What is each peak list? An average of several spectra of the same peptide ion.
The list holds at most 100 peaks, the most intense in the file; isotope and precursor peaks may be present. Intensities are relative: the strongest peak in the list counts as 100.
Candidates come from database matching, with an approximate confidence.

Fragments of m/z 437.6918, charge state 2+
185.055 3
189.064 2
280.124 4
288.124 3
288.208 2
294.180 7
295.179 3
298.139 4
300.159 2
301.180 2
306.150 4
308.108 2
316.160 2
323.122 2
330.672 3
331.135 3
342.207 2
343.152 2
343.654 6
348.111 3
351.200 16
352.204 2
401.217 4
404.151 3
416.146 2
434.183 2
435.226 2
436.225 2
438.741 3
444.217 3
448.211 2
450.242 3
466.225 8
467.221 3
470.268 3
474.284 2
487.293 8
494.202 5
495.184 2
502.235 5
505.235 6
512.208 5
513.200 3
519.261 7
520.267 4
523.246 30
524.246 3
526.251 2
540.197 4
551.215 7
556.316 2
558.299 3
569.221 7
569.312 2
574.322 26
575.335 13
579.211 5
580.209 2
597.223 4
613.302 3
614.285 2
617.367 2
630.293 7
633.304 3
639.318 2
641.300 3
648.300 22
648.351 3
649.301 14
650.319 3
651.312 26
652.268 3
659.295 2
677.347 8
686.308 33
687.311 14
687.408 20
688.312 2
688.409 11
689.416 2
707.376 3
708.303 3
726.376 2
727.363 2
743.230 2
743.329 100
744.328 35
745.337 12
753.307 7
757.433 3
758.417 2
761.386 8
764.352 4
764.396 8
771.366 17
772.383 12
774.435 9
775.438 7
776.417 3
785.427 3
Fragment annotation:
| m/z | ion |
|---|---|
| 294.180 | y2 |
| 295.179 | y2 M+1 |
| 343.654 | y6²⁺ |
| 351.200 | y3 |
| 352.204 | y3 M+1 |
| 448.211 | y4-H2O |
| 466.225 | y4 |
| 467.221 | y4 M+1 |
| 505.235 | y5-H2O |
| 523.246 | y5 |
| 524.246 | y5 M+1 |
| 686.308 | y6 |
| 687.311 | y6 M+1 |
| 688.312 | y6 M+2 |
| 743.329 | y7 |
| 744.328 | y7 M+1 |
| 745.337 | y7 M+2 |
Top candidate: MGYGDGFK
Assignment confidence: 0.99
Alternatives: none
Theoretical neutral mass: 873.3691 Da | Matched intensity: 40%

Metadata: The sample analysed here came from Zea mays. Note that fragmentation was by CID.